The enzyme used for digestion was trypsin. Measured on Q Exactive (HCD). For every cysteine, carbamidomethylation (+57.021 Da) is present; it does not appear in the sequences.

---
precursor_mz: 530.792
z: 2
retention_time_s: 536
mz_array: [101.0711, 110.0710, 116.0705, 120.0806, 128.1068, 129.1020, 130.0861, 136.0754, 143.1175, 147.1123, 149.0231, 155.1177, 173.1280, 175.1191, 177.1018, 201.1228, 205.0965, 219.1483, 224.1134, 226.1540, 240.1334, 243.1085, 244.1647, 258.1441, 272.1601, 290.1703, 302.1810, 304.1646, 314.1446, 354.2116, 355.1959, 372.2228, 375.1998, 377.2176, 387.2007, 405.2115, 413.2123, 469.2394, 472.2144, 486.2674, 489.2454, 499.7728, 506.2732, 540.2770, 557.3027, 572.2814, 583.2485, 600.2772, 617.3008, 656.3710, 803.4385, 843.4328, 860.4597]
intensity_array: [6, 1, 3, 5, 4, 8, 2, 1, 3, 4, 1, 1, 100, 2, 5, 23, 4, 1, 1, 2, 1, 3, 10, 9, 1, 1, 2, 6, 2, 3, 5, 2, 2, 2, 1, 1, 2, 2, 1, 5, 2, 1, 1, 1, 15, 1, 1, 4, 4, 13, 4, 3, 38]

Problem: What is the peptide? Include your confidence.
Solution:
1. TVGFVANQPK, probability 99%

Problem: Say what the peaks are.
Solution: [(101.0711, "immonium Q"), (120.0806, "immonium F"), (129.1020, "y1-H2O"), (130.0861, "y1-NH3"), (147.1123, "y1"), (173.1280, "a2"), (177.1018, "int(GF-CO)"), (201.1228, "b2"), (205.0965, "int(GF)"), (226.1540, "y2-H2O"), (240.1334, "b3-H2O"), (243.1085, "int(NQ)"), (244.1647, "y2"), (258.1441, "b3"), (304.1646, "int(VGF)"), (314.1446, "int(ANQ)"), (354.2116, "y3-H2O"), (355.1959, "y3-NH3"), (372.2228, "y3"), (375.1998, "int(GFVA)"), (377.2176, "a4"), (387.2007, "b4-H2O"), (405.2115, "b4"), (413.2123, "int(VANQ)"), (469.2394, "y4-NH3"), (486.2674, "y4"), (540.2770, "y5-NH3"), (557.3027, "y5"), (656.3710, "y6"), (803.4385, "y7"), (843.4328, "y8-NH3"), (860.4597, "y8")]